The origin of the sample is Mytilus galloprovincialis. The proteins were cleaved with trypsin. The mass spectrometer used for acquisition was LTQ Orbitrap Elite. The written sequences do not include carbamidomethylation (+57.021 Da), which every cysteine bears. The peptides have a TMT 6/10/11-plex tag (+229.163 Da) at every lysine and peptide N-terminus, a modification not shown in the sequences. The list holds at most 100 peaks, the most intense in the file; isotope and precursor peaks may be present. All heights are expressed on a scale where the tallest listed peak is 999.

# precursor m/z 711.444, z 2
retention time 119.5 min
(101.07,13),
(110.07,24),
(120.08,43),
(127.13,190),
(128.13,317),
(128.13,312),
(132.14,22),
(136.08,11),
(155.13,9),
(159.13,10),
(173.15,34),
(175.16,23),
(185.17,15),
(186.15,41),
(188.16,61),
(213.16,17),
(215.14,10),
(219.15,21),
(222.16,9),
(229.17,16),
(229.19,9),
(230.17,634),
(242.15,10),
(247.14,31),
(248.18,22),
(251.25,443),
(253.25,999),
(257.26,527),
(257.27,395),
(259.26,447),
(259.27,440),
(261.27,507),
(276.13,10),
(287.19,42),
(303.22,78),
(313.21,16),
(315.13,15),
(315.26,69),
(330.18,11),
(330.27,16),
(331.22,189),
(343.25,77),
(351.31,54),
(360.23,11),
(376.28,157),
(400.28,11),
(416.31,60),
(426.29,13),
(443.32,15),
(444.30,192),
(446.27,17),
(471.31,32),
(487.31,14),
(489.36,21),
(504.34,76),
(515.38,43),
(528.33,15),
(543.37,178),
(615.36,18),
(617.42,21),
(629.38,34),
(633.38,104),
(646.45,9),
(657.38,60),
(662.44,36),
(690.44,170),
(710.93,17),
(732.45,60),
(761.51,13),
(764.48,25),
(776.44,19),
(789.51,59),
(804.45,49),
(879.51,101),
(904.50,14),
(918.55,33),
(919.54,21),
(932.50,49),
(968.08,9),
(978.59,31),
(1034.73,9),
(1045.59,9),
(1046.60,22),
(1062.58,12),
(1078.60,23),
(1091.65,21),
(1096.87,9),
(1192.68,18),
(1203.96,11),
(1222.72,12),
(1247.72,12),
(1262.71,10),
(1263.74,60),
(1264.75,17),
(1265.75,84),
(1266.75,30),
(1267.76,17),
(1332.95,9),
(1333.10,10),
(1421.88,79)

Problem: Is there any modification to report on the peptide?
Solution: No modifications to list.

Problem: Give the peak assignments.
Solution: 376.28 = y1 | 504.34 = y2 | 633.38 = y3 | 732.45 = y4 | 879.51 = y5 | 978.59 = y6 | 331.22 = b1 | 444.30 = b2 | 543.37 = b3 | 690.44 = b4 | 789.51 = b5 | 918.55 = b6 | 1046.60 = b7 | 487.31 = y2-NH3 | 615.36 = y3-H2O | 426.29 = b2-H2O | 303.22 = a1 | 416.31 = a2 | 515.38 = a3 | 662.44 = a4 | 1421.88 = precursor | 360.23 = int. LVF | 101.07 = immonium Q | 120.08 = immonium F | 230.17 = whole tag | 127.13 = reporter ion | 128.13 = reporter ion | 128.13 = reporter ion

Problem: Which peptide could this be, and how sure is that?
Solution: TLVFVEQK - secure, 99%

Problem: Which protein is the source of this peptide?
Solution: RNA helicase (MGAL_10B017427, A0A8B6CE51), residues 562 to 569 (not unique: other genes encoding it, 1).